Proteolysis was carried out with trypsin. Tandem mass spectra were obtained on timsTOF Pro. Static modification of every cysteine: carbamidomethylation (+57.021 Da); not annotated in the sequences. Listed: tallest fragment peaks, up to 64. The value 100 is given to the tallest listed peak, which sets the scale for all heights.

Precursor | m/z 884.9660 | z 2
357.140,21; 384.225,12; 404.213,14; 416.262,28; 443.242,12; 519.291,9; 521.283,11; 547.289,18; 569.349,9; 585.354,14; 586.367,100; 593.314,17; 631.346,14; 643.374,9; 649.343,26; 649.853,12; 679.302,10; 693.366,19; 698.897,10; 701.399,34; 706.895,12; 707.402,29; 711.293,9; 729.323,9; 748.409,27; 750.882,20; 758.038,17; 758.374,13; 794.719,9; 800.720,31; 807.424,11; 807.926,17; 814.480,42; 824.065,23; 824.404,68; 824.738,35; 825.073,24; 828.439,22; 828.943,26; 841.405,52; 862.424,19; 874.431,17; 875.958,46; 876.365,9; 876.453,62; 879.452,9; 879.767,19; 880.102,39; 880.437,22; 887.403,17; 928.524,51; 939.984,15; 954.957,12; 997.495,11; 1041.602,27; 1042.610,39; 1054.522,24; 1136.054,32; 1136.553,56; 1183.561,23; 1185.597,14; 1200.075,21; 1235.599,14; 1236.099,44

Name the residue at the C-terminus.
Arginine (R).

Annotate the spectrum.
416.26 y3 +IQR, 586.37 y5 +GI, 701.40 y6 +D, 814.48 y7 +I, 928.52 y8 +N, 1041.60 y9 +L, 585.35 y10++ +K, 706.90 y12++ +QD, 828.44 y14++ +NE, 357.14 b3 +(+42.01)-ANE, 841.41 b7, 1183.56 b10 +NID, 711.29 b6-NH3, 875.96 parent-H2O++, 876.45 parent-NH3++, 828.94 y14++ isotope

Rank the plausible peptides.
1. (+42.01)-ANEQDKLNIDGIIQR (prob. 99%)